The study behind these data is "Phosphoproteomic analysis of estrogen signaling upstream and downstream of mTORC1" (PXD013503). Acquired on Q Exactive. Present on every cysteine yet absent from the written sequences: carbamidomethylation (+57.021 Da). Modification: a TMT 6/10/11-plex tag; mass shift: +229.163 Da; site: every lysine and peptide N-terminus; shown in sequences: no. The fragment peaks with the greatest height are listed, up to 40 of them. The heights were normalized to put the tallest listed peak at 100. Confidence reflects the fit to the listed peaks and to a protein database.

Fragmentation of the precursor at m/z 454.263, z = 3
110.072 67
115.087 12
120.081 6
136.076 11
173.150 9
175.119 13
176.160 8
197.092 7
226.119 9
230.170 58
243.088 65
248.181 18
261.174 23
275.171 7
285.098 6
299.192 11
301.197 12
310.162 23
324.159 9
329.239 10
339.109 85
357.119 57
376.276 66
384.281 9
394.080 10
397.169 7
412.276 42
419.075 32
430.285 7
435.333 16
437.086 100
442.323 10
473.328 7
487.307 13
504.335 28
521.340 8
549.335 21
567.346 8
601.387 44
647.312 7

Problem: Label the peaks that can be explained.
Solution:
- immonium H, 110.072
- tag ion, 230.170
- b3-H3PO4^2, 275.171
- y3^2, 301.197
- b3^2, 324.159
- y1, 376.276
- b1, 397.169
- b2-H3PO4, 412.276
- y2-NH3, 487.307
- y2, 504.335
- b3-H3PO4, 549.335
- y3, 601.387
- b3, 647.312

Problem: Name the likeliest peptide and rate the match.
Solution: {"S(ph)LHLPQK": 0.99}